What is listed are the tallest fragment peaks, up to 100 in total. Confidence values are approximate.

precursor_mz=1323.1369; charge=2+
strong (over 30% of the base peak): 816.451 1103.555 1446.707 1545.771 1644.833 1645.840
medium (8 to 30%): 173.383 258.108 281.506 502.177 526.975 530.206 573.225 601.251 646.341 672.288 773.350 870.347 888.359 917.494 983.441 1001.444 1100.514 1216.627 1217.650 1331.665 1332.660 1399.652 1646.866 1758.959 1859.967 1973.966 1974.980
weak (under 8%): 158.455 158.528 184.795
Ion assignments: y6 at 646.341 | y8 +GL at 816.451 | y9 +T at 917.494 | y11 +GE at 1103.555 | y12 +L at 1216.627 | y13 +D at 1331.665 | y14 +D at 1446.707 | y15 +V at 1545.771 | y16 +V at 1644.833 | y19 +DTI at 1973.966 | b5 at 530.206 | b6 +A at 601.251 | b7 +A at 672.288 | b9 +DT at 888.359 | b10 +I at 1001.444 | b11 +V at 1100.514 | b9-H2O at 870.347 | b10-H2O at 983.441 | internal DAA at 258.108 | y13 isotope at 1332.660 | y16 isotope at 1645.840 | y19 isotope at 1974.980
ID: VEDDAAADTIVVDDLGETGLEDAIAK - confident
PTMs: none; Molecular formula: C111H181N27O47; Theoretical neutral mass: 2644.2603 Da; Error: -0.4 ppm; Bonds covered: 13 of 25; From protein: 30S ribosomal protein S1 (rpsA, A0A0D8FSJ1); Location: 10-35; Neutral mass: 2644.259 Da; Specificity: one end was not made by the enzyme

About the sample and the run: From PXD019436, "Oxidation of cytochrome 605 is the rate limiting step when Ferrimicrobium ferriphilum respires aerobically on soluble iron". The sample was sourced from Ferrimicrobium acidiphilum DSM 19497. Conditions of this sample: strain: DSM 19497; material: cells. Enzyme used for proteolysis: trypsin. Tandem mass spectra were obtained on Orbitrap Fusion by means of HCD fragmentation.